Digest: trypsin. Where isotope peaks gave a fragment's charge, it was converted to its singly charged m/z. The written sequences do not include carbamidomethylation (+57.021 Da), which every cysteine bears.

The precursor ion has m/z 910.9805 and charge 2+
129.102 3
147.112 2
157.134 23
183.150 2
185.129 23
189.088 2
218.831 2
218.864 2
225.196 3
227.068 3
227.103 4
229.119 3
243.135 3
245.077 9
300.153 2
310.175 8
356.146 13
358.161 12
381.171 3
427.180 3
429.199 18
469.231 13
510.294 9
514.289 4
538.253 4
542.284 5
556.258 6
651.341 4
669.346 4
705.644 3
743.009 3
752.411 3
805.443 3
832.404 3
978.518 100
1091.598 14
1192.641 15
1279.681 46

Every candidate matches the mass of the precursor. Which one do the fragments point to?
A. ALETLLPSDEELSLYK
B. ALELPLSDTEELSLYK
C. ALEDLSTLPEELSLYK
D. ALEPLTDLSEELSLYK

The answer is C.

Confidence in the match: 99%
Fragment matches:
147.11 → y1
310.18 → y2
510.29 → y4
752.41 → y6
978.52 → y8
1091.60 → y9
1192.64 → y10
1279.68 → y11
185.13 → b2
429.20 → b4
542.28 → b5
129.10 → y1-H2O
157.13 → a2
514.29 → a5
189.09 → int ST
227.07 → int ED-H2O
227.10 → int PE
229.12 → int DL
243.14 → int LE
245.08 → int ED
356.15 → int PEE
358.16 → int LED
469.23 → int LPEE
669.35 → int PEELSL